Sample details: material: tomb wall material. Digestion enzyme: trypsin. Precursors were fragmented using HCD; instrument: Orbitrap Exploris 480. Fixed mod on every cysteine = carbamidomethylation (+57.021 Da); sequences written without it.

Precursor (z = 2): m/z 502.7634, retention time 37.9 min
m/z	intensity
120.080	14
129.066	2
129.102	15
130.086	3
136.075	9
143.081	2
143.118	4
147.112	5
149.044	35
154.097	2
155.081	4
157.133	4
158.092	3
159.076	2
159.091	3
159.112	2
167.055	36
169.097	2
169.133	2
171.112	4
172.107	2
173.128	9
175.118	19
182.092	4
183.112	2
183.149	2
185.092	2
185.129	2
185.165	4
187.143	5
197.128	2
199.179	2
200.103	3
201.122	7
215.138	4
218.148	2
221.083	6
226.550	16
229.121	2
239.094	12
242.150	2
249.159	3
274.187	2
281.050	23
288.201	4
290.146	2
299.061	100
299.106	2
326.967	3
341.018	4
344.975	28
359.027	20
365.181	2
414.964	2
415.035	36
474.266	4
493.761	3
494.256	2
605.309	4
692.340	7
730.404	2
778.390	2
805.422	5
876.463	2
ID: QAISMALDR
Estimated probability: 0.70
Lower-ranked matches: AAGLSMDALR (confidence 0.20)
The fragments do not clearly separate these candidates.
Measured neutral mass: 1003.512 Da
Explained peaks (top candidate):
- y_1, 175.12
- y_6, 692.34
- y_7, 805.42
- y_4, 474.27
- b_2-H2O, 182.09
- y_5, 605.31
- precursor-H2O^2, 493.76
- b_2, 200.10
- y_1-NH3, 158.09
- a_2, 172.11
- y_4-NH3^2, 229.12
- y_8, 876.46
- y_2, 290.15
- precursor-NH3^2, 494.26